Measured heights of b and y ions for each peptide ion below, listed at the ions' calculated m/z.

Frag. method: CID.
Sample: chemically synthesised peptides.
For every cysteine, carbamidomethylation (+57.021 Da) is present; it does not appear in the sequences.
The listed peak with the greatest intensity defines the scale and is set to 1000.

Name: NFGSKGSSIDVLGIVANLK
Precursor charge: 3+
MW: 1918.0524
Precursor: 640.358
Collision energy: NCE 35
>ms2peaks
260.197: 20 y2
329.218: 10 y6++
374.240: 270 y3
383.180: 10 b8++
414.271: 50 y8++
439.722: 10 b9++
445.277: 280 y4
463.805: 20 y9++
497.235: 40 b10++
534.267: 20 b5
544.345: 280 y5
546.770: 160 b11++
591.289: 20 b6
603.312: 440 b12++
621.377: 50 y12++
631.822: 80 b13++
657.429: 170 y6
678.321: 50 b7
688.364: 150 b14++
714.451: 1000 y7
737.899: 200 b15++
765.353: 40 b8
773.417: 200 b16++
827.535: 150 y8
829.478: 10 y17++
830.439: 70 b17++
878.437: 50 b9
886.981: 70 b18++
903.012: 20 y18++
926.603: 10 y9
993.464: 30 b10
1041.630: 20 y10
1092.532: 80 b11
1262.638: 10 b13

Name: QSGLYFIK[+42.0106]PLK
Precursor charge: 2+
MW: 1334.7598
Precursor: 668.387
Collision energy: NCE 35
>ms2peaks
216.098: 30 b2
260.197: 20 y2
273.119: 30 b3
357.250: 530 y3
386.203: 110 b4
475.789: 50 y7++
527.355: 530 y4
532.331: 420 y8++
549.267: 120 b5
560.842: 20 y9++
595.334: 10 b10++
604.358: 20 y10++
640.439: 560 y5
696.335: 60 b6
787.508: 1000 y6
809.419: 120 b7
950.571: 720 y7
979.525: 300 b8
1063.655: 40 y8
1120.677: 200 y9
1189.662: 90 b10
1207.708: 30 y10

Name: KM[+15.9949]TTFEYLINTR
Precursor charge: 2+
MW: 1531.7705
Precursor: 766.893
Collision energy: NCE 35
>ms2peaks
276.138: 100 b2
390.210: 300 y3
503.294: 800 y4
616.378: 400 y5
702.845: 400 y11++
754.344: 200 b6
779.441: 700 y6
908.484: 700 y7
1030.491: 400 b8
1055.552: 700 y8
1143.575: 200 b9
1156.600: 400 y9
1257.618: 1000 b10
1404.683: 600 y11

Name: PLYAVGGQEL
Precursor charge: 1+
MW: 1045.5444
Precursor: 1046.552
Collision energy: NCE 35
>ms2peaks
374.207: 70 b3
445.245: 160 b4
446.225: 10 y4
503.246: 30 y5
544.313: 300 b5
601.334: 100 b6
602.314: 170 y6
658.356: 70 b7
673.352: 150 y7
786.414: 390 b8
836.415: 150 y8
915.457: 1000 b9
949.499: 10 y9

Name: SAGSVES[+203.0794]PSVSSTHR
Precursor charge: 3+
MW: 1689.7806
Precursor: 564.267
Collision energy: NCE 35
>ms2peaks
216.098: 20 b3
303.130: 30 b4
402.198: 70 b5
500.258: 20 y4
531.241: 30 b6
580.781: 110 y9++
587.290: 10 y5
645.302: 380 y10++
686.358: 10 y6
694.836: 290 y11++
738.352: 110 y12++
758.842: 100 b14++
766.863: 1000 y13++
773.390: 30 y7
802.382: 20 y14++
870.443: 20 y8

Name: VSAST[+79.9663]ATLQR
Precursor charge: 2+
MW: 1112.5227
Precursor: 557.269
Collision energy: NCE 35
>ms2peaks
175.119: 130 y1
187.108: 100 b2
258.145: 80 b3
294.677: 100 y5++
303.178: 290 y2
345.177: 140 b4
385.184: 20 y6++
416.262: 530 y3
428.700: 120 y7++
464.218: 830 y8++
507.734: 950 y9++
517.309: 1000 y4
588.346: 350 y5
597.228: 50 b6
698.276: 80 b7
769.360: 160 y6
811.360: 110 b8
856.392: 300 y7
927.430: 290 y8
939.418: 100 b9
1014.462: 80 y9

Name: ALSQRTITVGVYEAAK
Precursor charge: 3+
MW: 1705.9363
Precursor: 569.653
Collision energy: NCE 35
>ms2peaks
185.128: 50 b2
218.150: 20 y2
272.160: 10 b3
289.187: 30 y3
329.188: 20 b6++
340.684: 50 y6++
369.195: 60 y7++
385.730: 160 b7++
418.230: 220 y4
436.253: 200 b8++
469.253: 160 y9++
485.788: 380 b9++
514.298: 230 b10++
525.795: 30 y10++
556.320: 70 b5
563.833: 200 b11++
581.293: 290 y5
645.364: 40 b12++
654.370: 30 y12++
657.368: 50 b6
680.361: 220 y6
709.886: 30 b13++
718.399: 50 y13++
737.383: 1000 y7
745.404: 70 b14++
761.915: 860 y14++
770.452: 150 b7
780.923: 60 b15++
836.451: 150 y8
871.500: 120 b8
937.499: 300 y9
970.568: 20 b9
1027.589: 20 b10

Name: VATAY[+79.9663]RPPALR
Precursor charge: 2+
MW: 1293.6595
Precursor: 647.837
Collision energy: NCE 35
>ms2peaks
272.160: 50 b3
288.203: 170 y2
343.198: 20 b4
355.227: 40 y6++
359.240: 30 y3
456.293: 60 y4
476.742: 120 y7++
504.239: 20 b9++
512.260: 190 y8++
553.346: 1000 y5
562.784: 980 y9++
586.227: 50 b5
598.303: 350 y10++
709.447: 70 y6
742.328: 450 b6
839.381: 30 b7
936.434: 50 b8
952.476: 360 y7
1007.471: 320 b9
1023.514: 200 y8
1120.555: 490 b10
1124.561: 170 y9
1195.598: 20 y10

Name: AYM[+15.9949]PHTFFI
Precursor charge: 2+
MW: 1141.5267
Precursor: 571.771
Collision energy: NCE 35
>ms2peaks
235.108: 167 b2
279.170: 271 y2
332.676: 62 y5++
359.155: 42 b6++
382.143: 208 b3
426.239: 83 y3
454.720: 250 y7++
479.196: 83 b4
506.223: 1000 b8++
527.286: 292 y4
536.252: 250 y8++
616.255: 62 b5
664.345: 125 y5
717.302: 62 b6
761.398: 708 y6
864.371: 292 b7
908.433: 438 y7
1011.439: 250 b8